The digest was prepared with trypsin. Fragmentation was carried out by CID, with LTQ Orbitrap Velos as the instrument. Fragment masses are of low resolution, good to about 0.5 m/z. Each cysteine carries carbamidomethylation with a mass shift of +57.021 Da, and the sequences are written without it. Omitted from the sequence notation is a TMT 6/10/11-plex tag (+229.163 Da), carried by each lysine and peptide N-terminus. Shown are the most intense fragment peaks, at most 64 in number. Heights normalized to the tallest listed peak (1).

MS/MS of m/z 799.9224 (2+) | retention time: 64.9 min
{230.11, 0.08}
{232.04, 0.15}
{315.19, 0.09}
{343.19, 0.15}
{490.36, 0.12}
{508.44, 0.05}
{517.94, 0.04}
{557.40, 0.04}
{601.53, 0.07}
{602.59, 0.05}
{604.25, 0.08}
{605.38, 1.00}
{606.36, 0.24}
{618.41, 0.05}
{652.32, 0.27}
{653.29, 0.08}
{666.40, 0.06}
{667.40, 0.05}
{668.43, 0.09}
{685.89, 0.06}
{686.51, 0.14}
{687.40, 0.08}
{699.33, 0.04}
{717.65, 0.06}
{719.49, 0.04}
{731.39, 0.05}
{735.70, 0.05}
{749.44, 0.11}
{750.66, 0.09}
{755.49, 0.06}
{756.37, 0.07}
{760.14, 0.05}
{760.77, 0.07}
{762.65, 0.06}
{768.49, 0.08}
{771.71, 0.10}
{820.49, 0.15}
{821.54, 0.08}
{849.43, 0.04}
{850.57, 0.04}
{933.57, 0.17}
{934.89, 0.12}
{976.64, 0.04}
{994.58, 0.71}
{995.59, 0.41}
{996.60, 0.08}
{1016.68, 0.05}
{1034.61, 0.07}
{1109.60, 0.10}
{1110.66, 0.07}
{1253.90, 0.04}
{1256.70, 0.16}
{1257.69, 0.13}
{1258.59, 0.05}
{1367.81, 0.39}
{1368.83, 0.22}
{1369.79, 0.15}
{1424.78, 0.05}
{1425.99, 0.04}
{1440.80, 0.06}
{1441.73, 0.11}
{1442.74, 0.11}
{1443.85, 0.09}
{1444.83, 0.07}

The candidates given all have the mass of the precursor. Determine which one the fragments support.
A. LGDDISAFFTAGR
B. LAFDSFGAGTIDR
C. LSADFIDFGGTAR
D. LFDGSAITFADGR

D = LFDGSAITFADGR. Matched b and y ions by option: 5 for A, 3 for B, 3 for C and 15 for D.

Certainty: confident
Identified fragments:
315.19 a1
343.19 b1
490.36 b2
605.38 b3
606.36 b3 iso1
666.40 y6
731.39 b5-H2O
749.44 b5
820.49 b6
821.54 b6 iso1
850.57 y8
933.57 b7
976.64 y10-H2O
994.58 y10
995.59 y10 iso1
1016.68 b8-H2O
1034.61 b8
1109.60 y11
1110.66 y11 iso1
1256.70 y12
1257.69 y12 iso1
1367.81 b11
1368.83 b11 iso1
1424.78 b12